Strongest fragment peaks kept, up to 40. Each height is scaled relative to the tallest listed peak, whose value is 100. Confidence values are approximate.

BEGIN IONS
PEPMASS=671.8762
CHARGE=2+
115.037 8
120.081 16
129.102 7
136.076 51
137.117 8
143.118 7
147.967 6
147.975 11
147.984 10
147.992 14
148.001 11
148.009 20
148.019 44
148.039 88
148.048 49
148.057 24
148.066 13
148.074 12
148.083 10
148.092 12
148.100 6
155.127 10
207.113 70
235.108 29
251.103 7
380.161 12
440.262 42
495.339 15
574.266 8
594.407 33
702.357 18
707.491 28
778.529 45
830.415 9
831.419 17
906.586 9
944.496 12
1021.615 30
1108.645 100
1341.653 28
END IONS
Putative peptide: AYSDQAIVNLLK[+8.0142]
P(correct): 0.99
Other possibilities: -
Elemental formula: C54[13C]6H99N13[15N]2O19 | Calculated mass: 1341.7384 Da | Error: -0.4 ppm | Explained intensity: 46% | Neutral mass: 1341.738 Da | Residues the ladder does not order: A1-Y2, N9-L11
Fragment matches: imm(Y) at 136.076 | y1-H2O at 137.117 | y1 at 155.127 | a2 at 207.113 | b2 at 235.108 | internal YS at 251.103 | y4 at 495.339 | y5 at 594.407 | y6 at 707.491 | y7 at 778.529 | y8 at 906.586 | y9 at 1021.615 | y10 at 1108.645

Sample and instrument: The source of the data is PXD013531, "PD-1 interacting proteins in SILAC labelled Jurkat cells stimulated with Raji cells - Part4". The sample is from Homo sapiens. Experimental condition: strain: Jurkat T cells with heavy-labelled Raji B cells; material: PD-1-OST affinity-purified complexes from cell lysate; extract: Strep-Tactin affinity purification. Proteins were subjected to digestion with trypsin. The experiment used Orbitrap Fusion Lumos as its mass spectrometer. Fragment m/z values are singly charged equivalents where a charge could be assigned, and as recorded otherwise.